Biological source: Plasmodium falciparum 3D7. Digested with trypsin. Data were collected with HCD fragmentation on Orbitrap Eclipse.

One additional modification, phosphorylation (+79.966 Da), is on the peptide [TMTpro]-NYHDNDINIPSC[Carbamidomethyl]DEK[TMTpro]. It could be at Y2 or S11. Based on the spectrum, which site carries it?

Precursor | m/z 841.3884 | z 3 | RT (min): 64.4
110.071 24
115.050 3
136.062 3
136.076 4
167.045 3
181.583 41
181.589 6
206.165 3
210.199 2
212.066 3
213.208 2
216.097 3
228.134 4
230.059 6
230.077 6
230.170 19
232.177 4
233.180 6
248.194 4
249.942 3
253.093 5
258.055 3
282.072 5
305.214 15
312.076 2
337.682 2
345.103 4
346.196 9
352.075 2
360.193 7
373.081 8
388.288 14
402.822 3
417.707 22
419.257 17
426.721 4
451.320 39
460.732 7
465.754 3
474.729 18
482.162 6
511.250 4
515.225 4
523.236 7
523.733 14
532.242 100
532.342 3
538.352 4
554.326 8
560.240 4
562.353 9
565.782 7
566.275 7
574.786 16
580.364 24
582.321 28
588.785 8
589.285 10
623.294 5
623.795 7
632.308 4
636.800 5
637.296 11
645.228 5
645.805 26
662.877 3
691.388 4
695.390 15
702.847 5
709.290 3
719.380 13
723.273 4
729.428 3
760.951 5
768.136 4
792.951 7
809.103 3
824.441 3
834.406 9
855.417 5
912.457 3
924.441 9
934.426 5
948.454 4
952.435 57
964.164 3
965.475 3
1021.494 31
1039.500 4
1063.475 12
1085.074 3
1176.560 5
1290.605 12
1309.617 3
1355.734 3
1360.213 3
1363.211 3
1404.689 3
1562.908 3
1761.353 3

A fit to b_6^2 at 532.242, b_2 at 582.321 and b_8^2 at 645.805 is obtained with S11 and not with Y2. The peptide is [TMTpro]-NYHDNDINIPS[Phospho]C[Carbamidomethyl]DEK[TMTpro]; the site is S11.

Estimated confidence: 99%
What each peak is:
ion	m/z
b_6^2	532.242
y_1	451.320
y_6-H3PO4	1021.494
b_2	582.321
b_8^2	645.805
imm H	110.071
y_2	580.364
b_4^2	417.707
b_5^2	474.729
b_1	419.257
tag ion	305.214
y_3	695.390
b_6-NH3^2	523.733
b_3	719.380
b_8	1290.605
b_6	1063.475
b_8-NH3^2	637.296
b_7^2 M+1	589.285
b_4	834.406
y_5-H3PO4	924.441
y_2-H2O	562.353
b_7^2	588.785
a_2	554.326
b_3^2	360.193
b_6-H2O^2	523.236
int(DN)	230.077
int(HDND)	482.162
b_7	1176.560
b_8-H2O^2	636.800
y_4	855.417
int(HD)	253.093
a_3	691.388
int(DND)	345.103
y_6^2	560.240
y_6-H3PO4^2	511.250
b_5	948.454
imm Y	136.076
int(IN)	228.134